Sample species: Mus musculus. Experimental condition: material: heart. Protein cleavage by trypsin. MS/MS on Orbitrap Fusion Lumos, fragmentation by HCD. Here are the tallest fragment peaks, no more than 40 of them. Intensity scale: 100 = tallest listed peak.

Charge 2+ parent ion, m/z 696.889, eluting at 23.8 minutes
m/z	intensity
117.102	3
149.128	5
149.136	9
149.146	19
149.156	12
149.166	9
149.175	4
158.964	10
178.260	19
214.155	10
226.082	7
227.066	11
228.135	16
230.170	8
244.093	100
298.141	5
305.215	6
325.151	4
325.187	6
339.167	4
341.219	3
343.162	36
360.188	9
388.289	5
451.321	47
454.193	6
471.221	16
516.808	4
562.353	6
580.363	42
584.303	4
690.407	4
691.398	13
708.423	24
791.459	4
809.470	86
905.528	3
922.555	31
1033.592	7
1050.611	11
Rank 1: DQVQITQEK(+304.21)
P(correct): 99%
Modified residues: a TMTpro tag on K9
Elemental formula: C53[13C]7H102N14[15N]2O21
Share of listed intensity explained: 78%
Cleavages seen: 7 of 8
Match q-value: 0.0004
Source protein: Titin (Ttn, A2ASS6)
Taxon: Mus musculus
Stretches of unproven order: D1-Q2
What each peak is: b(2)-H2O = 226.082 | b(2)-NH3 = 227.066 | int QV = 228.135 | b(2) = 244.093 | whole tag = 305.215 | b(3)-H2O = 325.151 | int VQI = 341.219 | b(3) = 343.162 | y(1) = 451.321 | b(4)-NH3 = 454.193 | b(4) = 471.221 | y(6)-H2O 2+ = 516.808 | y(2)-H2O = 562.353 | y(2) = 580.363 | b(5) = 584.303 | y(3)-H2O = 690.407 | y(3)-NH3 = 691.398 | y(3) = 708.423 | y(4)-H2O = 791.459 | y(4) = 809.470 | y(5)-NH3 = 905.528 | y(5) = 922.555 | y(6)-NH3 = 1033.592 | y(6) = 1050.611